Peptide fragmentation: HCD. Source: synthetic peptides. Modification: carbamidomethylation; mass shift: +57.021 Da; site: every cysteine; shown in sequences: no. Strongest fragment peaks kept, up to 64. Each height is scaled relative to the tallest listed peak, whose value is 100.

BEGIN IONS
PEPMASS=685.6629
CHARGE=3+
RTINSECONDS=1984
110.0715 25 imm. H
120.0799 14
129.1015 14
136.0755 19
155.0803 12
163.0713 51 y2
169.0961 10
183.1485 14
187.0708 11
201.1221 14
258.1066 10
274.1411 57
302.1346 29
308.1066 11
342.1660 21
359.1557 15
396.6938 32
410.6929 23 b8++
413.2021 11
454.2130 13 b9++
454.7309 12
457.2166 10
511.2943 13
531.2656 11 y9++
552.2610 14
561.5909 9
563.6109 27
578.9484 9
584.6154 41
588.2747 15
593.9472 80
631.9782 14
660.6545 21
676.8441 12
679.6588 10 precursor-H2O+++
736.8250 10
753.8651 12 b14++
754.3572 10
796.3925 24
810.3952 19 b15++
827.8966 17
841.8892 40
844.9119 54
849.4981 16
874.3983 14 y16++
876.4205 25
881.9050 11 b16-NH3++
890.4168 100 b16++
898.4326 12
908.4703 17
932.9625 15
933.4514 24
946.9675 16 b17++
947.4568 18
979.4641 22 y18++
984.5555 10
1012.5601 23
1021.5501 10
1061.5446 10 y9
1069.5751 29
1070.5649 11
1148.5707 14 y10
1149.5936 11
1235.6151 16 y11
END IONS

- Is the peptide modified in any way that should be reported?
  Negative.

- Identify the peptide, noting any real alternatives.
  PPLSACGHSSNIRELCISG
Match confidence: near certain, 99%
Could also be: nothing close

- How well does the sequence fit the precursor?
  -0.2 ppm, based on a calculated m/z of 685.6631.